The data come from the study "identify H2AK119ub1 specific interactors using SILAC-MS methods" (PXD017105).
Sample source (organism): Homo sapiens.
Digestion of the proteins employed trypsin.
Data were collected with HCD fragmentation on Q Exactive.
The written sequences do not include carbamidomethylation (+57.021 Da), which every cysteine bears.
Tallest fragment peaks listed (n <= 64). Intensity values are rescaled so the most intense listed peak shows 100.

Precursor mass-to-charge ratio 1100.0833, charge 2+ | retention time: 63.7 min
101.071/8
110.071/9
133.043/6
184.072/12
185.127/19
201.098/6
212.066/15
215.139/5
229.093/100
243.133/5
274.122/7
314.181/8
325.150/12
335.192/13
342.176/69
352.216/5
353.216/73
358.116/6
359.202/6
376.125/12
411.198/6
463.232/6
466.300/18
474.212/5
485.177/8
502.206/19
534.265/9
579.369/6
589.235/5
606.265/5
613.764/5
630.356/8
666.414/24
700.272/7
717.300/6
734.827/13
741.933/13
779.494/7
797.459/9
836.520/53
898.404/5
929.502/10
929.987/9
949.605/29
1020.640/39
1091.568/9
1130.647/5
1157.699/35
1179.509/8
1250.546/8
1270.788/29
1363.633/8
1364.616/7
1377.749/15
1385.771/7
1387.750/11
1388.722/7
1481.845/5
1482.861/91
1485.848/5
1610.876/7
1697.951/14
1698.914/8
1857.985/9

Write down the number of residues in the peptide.
The peptide has 20 residues.

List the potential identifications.
NNICSQPDLHAIGLSIIPAR(+10) (almost certain, 99%)

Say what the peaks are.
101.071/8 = imm. Q
110.071/9 = imm. H
133.043/6 = imm. C(cam)
184.072/12 = ?
185.127/19 = y1
201.098/6 = a2
212.066/15 = b2-NH3
215.139/5 = ?
229.093/100 = b2
243.133/5 = ?
274.122/7 = int IC
314.181/8 = a3
325.150/12 = b3-NH3
335.192/13 = ?
342.176/69 = b3
352.216/5 = ?
353.216/73 = y3
358.116/6 = int CSQ-H2O
359.202/6 = ?
376.125/12 = int CSQ
411.198/6 = ?
463.232/6 = int PDLH
466.300/18 = y4
474.212/5 = a4
485.177/8 = b4-NH3
502.206/19 = b4
534.265/9 = int PDLHA
579.369/6 = ?
589.235/5 = b5
606.265/5 = ?
613.764/5 = ?
630.356/8 = ?
666.414/24 = y6
700.272/7 = b6-NH3
717.300/6 = b6
734.827/13 = ?
741.933/13 = y14 2+
779.494/7 = y7
797.459/9 = y15-NH3 2+
836.520/53 = y8
898.404/5 = ?
929.502/10 = y17 2+
929.987/9 = ?
949.605/29 = y9
1020.640/39 = y10
1091.568/9 = precursor-NH3 2+
1130.647/5 = ?
1157.699/35 = y11
1179.509/8 = b10
1250.546/8 = b11
1270.788/29 = y12
1363.633/8 = b12
1364.616/7 = ?
1377.749/15 = ?
1385.771/7 = ?
1387.750/11 = ?
1388.722/7 = ?
1481.845/5 = ?
1482.861/91 = y14
1485.848/5 = ?
1610.876/7 = ?
1697.951/14 = y16
1698.914/8 = ?
1857.985/9 = y17

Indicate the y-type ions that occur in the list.
y1, y3, y4, y6, y7, y8, y9, y10, y11, y12, y14, y16 and y17.

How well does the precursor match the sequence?
The m/z should be 1100.0825 in theory, so the error is +0.7 ppm.

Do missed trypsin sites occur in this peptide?
No site was missed.